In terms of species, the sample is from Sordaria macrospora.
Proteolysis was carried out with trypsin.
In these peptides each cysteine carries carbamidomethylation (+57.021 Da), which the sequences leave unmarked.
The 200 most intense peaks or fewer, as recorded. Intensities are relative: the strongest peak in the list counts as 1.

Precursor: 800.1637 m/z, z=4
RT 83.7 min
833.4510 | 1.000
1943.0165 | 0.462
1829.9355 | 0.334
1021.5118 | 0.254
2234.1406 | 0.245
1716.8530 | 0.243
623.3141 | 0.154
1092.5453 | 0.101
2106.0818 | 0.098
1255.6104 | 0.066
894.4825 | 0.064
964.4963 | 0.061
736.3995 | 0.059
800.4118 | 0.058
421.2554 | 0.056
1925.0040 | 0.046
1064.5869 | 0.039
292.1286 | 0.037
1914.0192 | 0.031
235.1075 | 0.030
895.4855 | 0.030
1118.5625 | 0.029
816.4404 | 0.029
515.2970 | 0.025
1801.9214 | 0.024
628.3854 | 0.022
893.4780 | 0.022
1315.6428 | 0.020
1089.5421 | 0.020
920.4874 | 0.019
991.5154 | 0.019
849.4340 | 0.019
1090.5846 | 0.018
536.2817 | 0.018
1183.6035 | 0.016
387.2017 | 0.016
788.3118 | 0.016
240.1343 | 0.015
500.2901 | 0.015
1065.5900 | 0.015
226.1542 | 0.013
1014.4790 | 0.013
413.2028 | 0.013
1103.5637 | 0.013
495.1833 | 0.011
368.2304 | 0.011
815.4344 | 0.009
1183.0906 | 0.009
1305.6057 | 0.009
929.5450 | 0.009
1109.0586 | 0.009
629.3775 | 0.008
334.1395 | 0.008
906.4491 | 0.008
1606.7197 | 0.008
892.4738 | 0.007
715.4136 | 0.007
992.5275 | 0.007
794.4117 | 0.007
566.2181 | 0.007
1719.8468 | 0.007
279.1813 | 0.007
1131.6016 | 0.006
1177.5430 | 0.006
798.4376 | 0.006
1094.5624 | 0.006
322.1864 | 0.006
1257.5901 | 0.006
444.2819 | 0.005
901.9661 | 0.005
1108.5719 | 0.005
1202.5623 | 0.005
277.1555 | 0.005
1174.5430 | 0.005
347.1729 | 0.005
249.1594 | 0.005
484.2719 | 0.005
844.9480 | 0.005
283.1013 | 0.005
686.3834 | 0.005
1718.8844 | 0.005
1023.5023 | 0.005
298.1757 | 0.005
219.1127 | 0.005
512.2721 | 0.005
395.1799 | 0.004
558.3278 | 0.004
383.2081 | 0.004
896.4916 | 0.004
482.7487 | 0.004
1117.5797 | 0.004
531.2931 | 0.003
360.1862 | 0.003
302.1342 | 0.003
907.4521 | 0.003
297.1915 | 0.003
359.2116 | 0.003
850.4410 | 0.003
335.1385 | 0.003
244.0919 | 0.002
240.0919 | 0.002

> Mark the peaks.
219.11	int(AF)
226.15	b2+
235.11	int(YA)
240.13	int(PAA)
249.16	int(LY-CO)
277.16	int(LY)
279.18	b3-H2O+
292.13	int(YAG)
297.19	b3+
298.18	int(PIS)
302.13	int(SDV)
322.19	y2+
360.19	y6-NH3++
368.23	b4+
387.20	int(PAAF)
413.20	int(PISD)
421.26	y3+
482.75	y8++
500.29	int(PAAFI)
512.27	int(PISDV)
515.30	b5+
536.28	y4+
623.31	y5+
628.39	b6+
715.41	b7+
736.40	y6+
794.41	b15++
815.43	y7-H2O+
833.45	y7+
929.55	b9+
964.50	y8+
1021.51	y9+
1092.55	y10+
1108.57	b21-H2O++
1109.06	b21-NH3++
1117.58	b21++
1131.60	b11+
1183.09	b22++
1255.61	y11+
1716.85	b16+
1829.94	b17+
1925.00	b18-H2O+
1943.02	b18+
2106.08	b19+
2234.14	b21+

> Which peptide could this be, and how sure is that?
KPAAFISTISDDRGQELLYAGMPISDVFR
Estimated probability: 99%

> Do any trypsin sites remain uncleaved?
1 left uncut: after R13.